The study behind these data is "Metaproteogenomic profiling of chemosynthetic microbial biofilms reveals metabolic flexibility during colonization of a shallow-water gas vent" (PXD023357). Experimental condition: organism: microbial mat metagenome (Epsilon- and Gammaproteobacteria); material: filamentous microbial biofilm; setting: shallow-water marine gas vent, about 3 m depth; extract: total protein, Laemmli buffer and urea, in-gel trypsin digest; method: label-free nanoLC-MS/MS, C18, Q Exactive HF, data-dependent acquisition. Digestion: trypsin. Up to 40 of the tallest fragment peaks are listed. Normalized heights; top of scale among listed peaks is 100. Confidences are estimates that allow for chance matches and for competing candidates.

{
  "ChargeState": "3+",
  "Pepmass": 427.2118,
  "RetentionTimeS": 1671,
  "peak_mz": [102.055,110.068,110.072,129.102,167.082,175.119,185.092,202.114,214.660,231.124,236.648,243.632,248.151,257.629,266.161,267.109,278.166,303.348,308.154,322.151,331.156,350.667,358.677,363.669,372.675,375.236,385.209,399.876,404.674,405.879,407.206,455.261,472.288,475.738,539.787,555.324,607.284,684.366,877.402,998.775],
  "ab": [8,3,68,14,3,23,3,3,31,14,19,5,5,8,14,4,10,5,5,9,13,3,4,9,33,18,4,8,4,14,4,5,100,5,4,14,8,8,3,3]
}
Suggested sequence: HKHEEM(+15.99)PSLR (0.99)
Calculated mass: 1278.6139 Da
Error: -0.3 ppm
Share of listed intensity explained: 68%
Measured neutral mass: 1278.614 Da
Annotated peaks: immonium E = 102.055; immonium H = 110.072; PS-H2O internal = 167.082; y1 = 175.119; PS internal = 185.092; b3++ = 202.114; y4++ = 236.648; b2-H2O = 248.151; b4-H2O++ = 257.629; b2 = 266.161; HE internal = 267.109; b5-H2O++ = 322.151; b5++ = 331.156; y3 = 375.236; b3-H2O = 385.209; b6++ = 404.674; p-CH4SO+++ = 405.879; y4-NH3 = 455.261; y4 = 472.288; y5-CH4SO = 555.324; y6-CH4SO = 684.366; y7 = 877.402